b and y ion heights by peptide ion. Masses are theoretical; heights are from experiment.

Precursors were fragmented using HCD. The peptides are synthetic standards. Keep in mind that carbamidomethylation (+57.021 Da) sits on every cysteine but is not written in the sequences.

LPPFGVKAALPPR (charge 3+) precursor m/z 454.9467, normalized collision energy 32
175.12	36	y1+
185.12	3	y3++
211.14	29	b2+
272.17	6	y2+
369.22	73	y3+
370.23	13	b7++
376.74	9	y7++
482.31	19	y4+
512.29	4	b5+
528.32	23	y10++
546.33	6	b11++
553.35	32	y5+
576.85	100	y11++
624.38	46	y6+
625.37	56	y12++
752.48	31	y7+
810.49	3	b8+
851.55	5	y8+
881.52	4	b9+
908.57	18	y9+
1055.64	8	y10+

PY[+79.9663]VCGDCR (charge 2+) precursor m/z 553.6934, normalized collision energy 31
175.12	12	y1+
335.15	100	y2+
341.09	67	b2+
440.16	22	b3+
450.18	2	y3+
507.20	16	y4+
600.19	10	b4+
657.21	2	b5+
667.23	39	y5+
766.30	59	y6+
772.24	35	b6+
1009.33	37	y7+

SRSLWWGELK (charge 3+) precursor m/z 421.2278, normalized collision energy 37
147.11	77	y1+
166.09	9	b3++
244.14	34	b2+
260.20	84	y2+
315.67	6	b5++
331.17	86	b3+
389.24	6	y3+
444.26	100	b4+
446.26	82	y4+
630.34	47	b5+
632.34	36	y5+
873.44	4	b7+

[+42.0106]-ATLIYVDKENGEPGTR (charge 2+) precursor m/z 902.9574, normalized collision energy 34
175.12	14	y1+
215.10	36	b2+
328.19	100	b3+
430.24	59	y4+
441.27	46	b4+
604.33	6	b5+
616.30	9	y6+
682.83	8	y12++
730.35	16	y7+
846.43	12	y15++
859.39	19	y8+
987.49	27	y9+
1102.51	44	y10+
1201.58	29	y11+
1364.64	57	y12+
1477.73	21	y13+

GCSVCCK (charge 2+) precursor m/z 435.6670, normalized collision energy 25
147.11	2	y1+
218.06	24	b2+
305.09	4	b3+
307.14	9	y2+
407.16	9	y6++
467.17	29	y3+
566.24	17	y4+
653.27	100	y5+

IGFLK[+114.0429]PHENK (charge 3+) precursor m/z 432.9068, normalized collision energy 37
147.11	8	y1+
171.11	7	b2+
261.16	19	y2+
312.66	1	y5++
318.18	8	b3+
390.20	19	y3+
433.73	5	y6++
490.27	2	y7++
527.26	42	y4+
624.31	100	y5+
866.45	13	y6+
979.53	6	y7+